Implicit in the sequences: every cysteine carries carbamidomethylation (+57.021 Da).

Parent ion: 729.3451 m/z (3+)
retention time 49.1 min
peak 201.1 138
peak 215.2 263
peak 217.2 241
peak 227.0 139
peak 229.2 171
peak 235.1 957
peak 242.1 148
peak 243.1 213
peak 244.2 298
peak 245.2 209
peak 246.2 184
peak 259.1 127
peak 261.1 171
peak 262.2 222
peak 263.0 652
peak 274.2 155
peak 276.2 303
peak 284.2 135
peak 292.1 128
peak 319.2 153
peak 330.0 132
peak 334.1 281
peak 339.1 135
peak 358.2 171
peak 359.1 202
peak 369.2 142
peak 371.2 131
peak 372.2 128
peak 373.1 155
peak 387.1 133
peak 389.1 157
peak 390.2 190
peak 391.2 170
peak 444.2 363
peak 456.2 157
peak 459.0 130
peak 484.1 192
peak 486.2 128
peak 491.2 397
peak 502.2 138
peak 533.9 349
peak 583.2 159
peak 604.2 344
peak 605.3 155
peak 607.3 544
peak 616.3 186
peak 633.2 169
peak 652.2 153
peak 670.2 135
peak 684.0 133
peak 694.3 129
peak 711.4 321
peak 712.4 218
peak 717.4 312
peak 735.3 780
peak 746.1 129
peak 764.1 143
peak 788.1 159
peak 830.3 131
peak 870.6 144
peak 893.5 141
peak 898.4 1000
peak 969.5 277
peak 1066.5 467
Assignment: GNCDFAGDFKDELLLTAGSR, 90%
Mods: only the fixed ones
Chemical formula: C93H144N26O33S
Monoisotopic mass: 2185.0110 Da
Protein match: Probable metallophosphoesterase YsnB (ysnB, P94559)
Location: 53-72
Measured neutral mass: 2185.013 Da
Residues whose order the peaks leave open: G1-D4, F5-E12, S19-R20
Ion assignments: 262.2 -> y(2)+ | 319.2 -> y(3)+ | 359.1 -> y(7)++ | 373.1 -> y(4)-NH3+ | 390.2 -> y(4)+ | 491.2 -> y(5)+ | 604.2 -> y(6)+ | 605.3 -> y(6)+ iso1 | 717.4 -> y(7)+ | 735.3 -> b(13)++ | 830.3 -> y(8)+ | 870.6 -> y(16)++

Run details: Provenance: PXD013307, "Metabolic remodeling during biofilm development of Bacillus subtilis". Derived from Bacillus subtilis subsp. subtilis NCIB 3610 = ATCC 6051 = DSM 10. Cleaved with trypsin. Precursors were fragmented using HCD. Fragments were measured at unit resolution, so match them within 0.5 m/z.